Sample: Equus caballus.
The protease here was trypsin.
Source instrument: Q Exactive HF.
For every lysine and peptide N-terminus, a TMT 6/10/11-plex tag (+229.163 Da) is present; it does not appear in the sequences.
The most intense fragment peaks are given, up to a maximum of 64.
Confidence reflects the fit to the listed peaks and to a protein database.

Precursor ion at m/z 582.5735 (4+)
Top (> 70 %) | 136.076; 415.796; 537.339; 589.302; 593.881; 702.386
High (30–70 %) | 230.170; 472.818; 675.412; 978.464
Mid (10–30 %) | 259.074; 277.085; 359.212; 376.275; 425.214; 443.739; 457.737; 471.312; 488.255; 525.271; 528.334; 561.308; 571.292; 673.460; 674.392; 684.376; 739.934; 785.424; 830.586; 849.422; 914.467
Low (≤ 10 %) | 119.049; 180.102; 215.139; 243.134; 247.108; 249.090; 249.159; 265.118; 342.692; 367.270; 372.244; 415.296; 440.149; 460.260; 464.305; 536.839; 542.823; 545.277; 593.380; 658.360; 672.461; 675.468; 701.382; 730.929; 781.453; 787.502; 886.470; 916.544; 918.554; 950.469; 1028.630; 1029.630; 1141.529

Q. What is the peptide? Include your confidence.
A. EETLM(ox)EYLENPKK - secure, 99%

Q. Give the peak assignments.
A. 136.076 immonium Y | 215.139 internal-TL | 230.170 intact tag | 243.134 internal-LE | 249.090 internal-M(ox)E-28 | 259.074 internal-M(ox)E-18 | 277.085 internal-M(ox)E | 359.212 b1 | 367.270 y2(2+) | 376.275 y1 | 415.796 y3(2+) | 440.149 internal-M(ox)EY | 460.260 a2 | 464.305 y4-17(2+) | 472.818 y4(2+) | 488.255 b2 | 528.334 y5-18(2+) | 537.339 y5(2+) | 561.308 a3 | 571.292 b3-18 | 589.302 b3 | 593.881 y6(2+) | 674.392 a4 | 675.412 y7(2+) | 684.376 b4-18 | 702.386 b4 | 730.929 y8-18(2+) | 739.934 y8(2+) | 785.424 b5-64 | 830.586 y3 | 849.422 b5 | 914.467 b6-64 | 950.469 a6 | 978.464 b6 | 1141.529 b7

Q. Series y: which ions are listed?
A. y1, y2, y3, y4, y5, y6, y7 and y8.

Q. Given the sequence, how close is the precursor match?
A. m/z calculated: 582.5747. Resulting error: -2.1 ppm.

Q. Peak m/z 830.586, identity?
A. The ion y3 gives the peak at m/z 830.586; it corresponds to the last 3 residues (PKK), charge 1+.